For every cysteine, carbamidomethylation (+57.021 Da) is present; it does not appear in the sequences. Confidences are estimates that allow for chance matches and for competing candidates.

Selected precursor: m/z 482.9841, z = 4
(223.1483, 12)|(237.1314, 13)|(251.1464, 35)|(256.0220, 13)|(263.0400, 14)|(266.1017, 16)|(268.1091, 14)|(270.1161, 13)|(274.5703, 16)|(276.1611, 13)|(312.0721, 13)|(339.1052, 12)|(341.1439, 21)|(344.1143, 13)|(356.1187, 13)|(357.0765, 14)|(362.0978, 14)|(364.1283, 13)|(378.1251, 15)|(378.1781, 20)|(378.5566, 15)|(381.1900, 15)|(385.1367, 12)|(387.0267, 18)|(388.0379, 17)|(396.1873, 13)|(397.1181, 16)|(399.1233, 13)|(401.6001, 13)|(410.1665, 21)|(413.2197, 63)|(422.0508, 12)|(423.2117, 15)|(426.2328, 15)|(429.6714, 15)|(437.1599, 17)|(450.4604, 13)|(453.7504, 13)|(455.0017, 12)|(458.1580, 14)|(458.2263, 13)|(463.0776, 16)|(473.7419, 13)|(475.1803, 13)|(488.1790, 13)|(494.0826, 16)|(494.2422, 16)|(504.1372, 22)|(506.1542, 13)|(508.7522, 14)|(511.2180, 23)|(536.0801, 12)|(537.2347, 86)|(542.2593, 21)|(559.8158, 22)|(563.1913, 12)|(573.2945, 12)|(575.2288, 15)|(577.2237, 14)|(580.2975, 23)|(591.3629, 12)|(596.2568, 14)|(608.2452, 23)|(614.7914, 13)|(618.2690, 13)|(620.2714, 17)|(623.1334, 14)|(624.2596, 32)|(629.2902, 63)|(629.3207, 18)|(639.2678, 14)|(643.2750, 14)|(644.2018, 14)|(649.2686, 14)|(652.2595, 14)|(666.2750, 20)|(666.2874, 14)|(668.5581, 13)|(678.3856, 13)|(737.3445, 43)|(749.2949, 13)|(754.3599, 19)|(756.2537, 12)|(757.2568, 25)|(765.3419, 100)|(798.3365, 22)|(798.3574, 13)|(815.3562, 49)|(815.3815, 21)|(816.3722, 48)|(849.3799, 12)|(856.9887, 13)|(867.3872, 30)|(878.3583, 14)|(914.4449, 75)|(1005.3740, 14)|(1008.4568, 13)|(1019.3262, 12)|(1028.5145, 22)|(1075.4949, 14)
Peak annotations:
y2 +TR: 276.1611
y3 +H: 413.2197
y4 +E: 542.2593
y5 +S: 629.2902
y6 +W: 815.3562
y7 +V: 914.4449
y12^2: 754.3599
b2 +HL: 251.1464
b5 +GND: 537.2347
b6 +E: 666.2750
b7 +V: 765.3419
y3-17: 396.1873
y6-17: 798.3365
a2: 223.1483
a7: 737.3445
ID: HLGNDEVHIVWSEHTR, probability 99%
Modified residues: none
Elemental formula: C84H125N27O26
Monoisotopic mass: 1927.9289 Da
Residues the ladder does not order: H1-L2, G3-N4, H8-I9, T15-R16

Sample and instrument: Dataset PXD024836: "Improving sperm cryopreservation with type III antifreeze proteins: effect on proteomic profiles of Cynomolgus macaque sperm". Sample details: organism: Macaca fascicularis; material: sperm. Peptides were produced with trypsin as the protease. Instrument of acquisition: timsTOF Pro.